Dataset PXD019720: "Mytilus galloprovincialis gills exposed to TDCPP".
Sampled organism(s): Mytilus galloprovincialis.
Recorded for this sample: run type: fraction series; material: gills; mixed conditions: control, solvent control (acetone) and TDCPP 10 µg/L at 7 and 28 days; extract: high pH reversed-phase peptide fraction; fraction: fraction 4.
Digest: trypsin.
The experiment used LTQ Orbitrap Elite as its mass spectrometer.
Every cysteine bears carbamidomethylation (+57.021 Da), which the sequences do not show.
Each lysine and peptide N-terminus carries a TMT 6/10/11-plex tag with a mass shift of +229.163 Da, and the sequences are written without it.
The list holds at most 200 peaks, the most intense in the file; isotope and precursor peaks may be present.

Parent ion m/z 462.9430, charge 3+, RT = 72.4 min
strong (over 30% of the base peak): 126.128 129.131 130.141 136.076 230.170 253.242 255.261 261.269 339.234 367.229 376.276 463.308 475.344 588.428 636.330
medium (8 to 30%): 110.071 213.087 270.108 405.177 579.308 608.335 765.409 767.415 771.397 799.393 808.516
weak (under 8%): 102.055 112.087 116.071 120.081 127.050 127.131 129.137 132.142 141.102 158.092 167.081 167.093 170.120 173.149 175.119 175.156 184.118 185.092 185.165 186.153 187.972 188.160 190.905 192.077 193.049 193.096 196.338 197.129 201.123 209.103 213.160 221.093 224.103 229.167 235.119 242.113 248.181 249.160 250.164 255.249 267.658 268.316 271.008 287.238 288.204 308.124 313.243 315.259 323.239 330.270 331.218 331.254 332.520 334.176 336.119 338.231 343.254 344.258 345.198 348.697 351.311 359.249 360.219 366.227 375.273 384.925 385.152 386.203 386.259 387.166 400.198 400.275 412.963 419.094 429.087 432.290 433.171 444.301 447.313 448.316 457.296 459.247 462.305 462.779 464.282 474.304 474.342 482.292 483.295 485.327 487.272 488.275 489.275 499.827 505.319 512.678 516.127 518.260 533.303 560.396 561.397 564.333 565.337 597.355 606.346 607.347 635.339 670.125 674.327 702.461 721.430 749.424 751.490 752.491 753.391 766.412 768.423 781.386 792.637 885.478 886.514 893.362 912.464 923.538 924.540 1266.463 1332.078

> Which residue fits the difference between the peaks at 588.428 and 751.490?
It works out to 163.062, which fits tyrosine (Y) (residue mass 163.063).

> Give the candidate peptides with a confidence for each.
HPN(+0.98)GYIVK, 0.99

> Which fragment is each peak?
367.229	b1
475.344	y2
376.276	y1
230.170	intact tag
130.141	reporter
136.076	imm. Y
636.330	b4
129.131	reporter
126.128	reporter
339.234	a1
588.428	y3
771.397	a5
110.071	imm. H
799.393	b5
579.308	b3
270.108	int PN(+0.98)G
808.516	y5
608.335	a4
213.087	int PN(+0.98)
923.538	y6
433.171	int PN(+0.98)GY
751.490	y4
129.137	reporter
193.096	int GY-CO
185.165	int IV-CO
781.386	b5-H2O
336.119	int N(+0.98)GY
185.092	int PN(+0.98)-CO
127.131	reporter
184.118	b1++
752.491	y4 isotope
400.198	b5++
359.249	y1-NH3
334.176	int GYI
221.093	int GY
213.160	int IV
924.540	y6 isotope

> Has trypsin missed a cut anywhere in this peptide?
No.

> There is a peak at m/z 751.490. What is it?
The m/z 751.490 peak is y4, meaning the last 4 residues (YIVK), charge 1+.

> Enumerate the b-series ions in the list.
b1, b3, b4 and b5.